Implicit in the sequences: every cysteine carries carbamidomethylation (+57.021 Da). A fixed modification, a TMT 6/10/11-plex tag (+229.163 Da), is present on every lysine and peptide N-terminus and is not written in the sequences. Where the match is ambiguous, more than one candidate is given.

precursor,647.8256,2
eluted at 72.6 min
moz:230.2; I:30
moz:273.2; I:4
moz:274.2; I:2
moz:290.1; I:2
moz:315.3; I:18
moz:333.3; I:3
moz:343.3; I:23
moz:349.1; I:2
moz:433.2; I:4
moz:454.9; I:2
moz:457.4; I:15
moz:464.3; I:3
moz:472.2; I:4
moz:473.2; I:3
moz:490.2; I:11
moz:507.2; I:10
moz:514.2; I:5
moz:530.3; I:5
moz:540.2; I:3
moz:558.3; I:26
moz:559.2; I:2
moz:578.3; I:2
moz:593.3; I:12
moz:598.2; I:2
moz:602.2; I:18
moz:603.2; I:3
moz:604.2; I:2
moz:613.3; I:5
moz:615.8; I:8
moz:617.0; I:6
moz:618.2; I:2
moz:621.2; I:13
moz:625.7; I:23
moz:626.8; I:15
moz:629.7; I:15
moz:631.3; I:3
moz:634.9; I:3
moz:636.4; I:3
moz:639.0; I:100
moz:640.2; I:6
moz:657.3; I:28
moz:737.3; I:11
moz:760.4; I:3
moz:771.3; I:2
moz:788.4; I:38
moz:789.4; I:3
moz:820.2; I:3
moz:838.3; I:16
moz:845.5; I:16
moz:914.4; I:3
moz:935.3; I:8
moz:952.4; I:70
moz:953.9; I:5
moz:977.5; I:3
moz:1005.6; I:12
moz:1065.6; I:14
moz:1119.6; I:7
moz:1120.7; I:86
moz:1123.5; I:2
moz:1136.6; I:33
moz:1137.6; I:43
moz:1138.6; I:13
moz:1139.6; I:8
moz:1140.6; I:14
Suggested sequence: INTVMGCDR - very strong
Mods: only the fixed ones
Mass error: -0.5 ppm
Share of listed intensity explained: 61%
Backbone bonds with an ion: 8 of 8
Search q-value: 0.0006
Order not fixed by the main ion series: none
Ions assigned: 273.2: y2-NH3+; 290.1: y2+; 315.3: a1+; 343.3: b1+; 433.2: y3-NH3+; 457.4: b2+; 490.2: y4-NH3+; 507.2: y4+; 530.3: a3+; 558.3: b3+; 559.2: b3+ isotope; 621.2: y5-NH3+; 639.0: parent-H2O++; 657.3: b4+; 737.3: y6+; 788.4: b5+; 789.4: b5+ isotope; 838.3: y7+; 845.5: b6+; 935.3: y8-NH3+; 952.4: y8+; 1005.6: b7+; 1120.7: b8+

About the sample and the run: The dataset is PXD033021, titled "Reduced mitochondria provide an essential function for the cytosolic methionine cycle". The biological material was derived from Paratrimastix pyriformis. The sample: material: cells; tmt channels: differential centrifugation subcellular fractions (LOPIT). The proteins underwent trypsin digestion. Precursors were fragmented using CID; instrument: Orbitrap Fusion. Fragments were measured at unit resolution, so match them within 0.5 m/z.